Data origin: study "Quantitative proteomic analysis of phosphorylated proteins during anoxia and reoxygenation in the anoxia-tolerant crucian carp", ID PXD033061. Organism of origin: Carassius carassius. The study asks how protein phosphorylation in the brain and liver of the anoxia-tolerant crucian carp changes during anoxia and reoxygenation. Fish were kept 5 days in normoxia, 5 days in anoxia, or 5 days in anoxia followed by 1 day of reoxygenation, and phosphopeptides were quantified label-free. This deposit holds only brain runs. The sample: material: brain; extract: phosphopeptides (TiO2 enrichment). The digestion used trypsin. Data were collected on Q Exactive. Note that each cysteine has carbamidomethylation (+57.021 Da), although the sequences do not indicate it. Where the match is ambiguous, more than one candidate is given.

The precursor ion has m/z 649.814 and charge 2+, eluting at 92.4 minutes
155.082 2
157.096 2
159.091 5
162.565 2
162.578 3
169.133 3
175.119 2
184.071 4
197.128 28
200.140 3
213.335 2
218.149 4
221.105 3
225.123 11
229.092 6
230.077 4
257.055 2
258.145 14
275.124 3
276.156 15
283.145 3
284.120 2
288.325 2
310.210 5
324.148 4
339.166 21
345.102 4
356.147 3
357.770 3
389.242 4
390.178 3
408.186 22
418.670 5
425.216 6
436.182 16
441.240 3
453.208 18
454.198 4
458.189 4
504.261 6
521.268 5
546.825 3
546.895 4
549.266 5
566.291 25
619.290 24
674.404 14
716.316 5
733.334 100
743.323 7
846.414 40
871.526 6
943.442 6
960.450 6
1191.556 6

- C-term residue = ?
  Residue: lysine (K).

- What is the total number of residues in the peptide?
  Number of residues: 11.

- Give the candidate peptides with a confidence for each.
  (pyro)-QLNNLNDDLEK
Match confidence: 99%

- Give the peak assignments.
  276.16 -> y2, 389.24 -> y3, 504.26 -> y4, 619.29 -> y5, 733.33 -> y6, 846.41 -> y7, 960.45 -> y8, 225.12 -> b2, 339.17 -> b3, 453.21 -> b4, 566.29 -> b5, 258.15 -> y2-H2O, 716.32 -> y6-NH3, 943.44 -> y8-NH3, 436.18 -> b4-NH3, 549.27 -> b5-NH3, 197.13 -> a2, 425.22 -> a4, 229.09 -> int. NN, 230.08 -> int. ND, 345.10 -> int. NDD, 458.19 -> int. LNDD

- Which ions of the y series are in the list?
  y2, y3, y4, y5, y6, y7 and y8.

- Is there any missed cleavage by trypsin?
  Zero missed sites.

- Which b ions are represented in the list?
  b2, b3, b4 and b5.

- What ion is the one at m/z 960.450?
  m/z 960.450 is assigned as y8, that is, the last 8 residues (NLNDDLEK), charge 1+.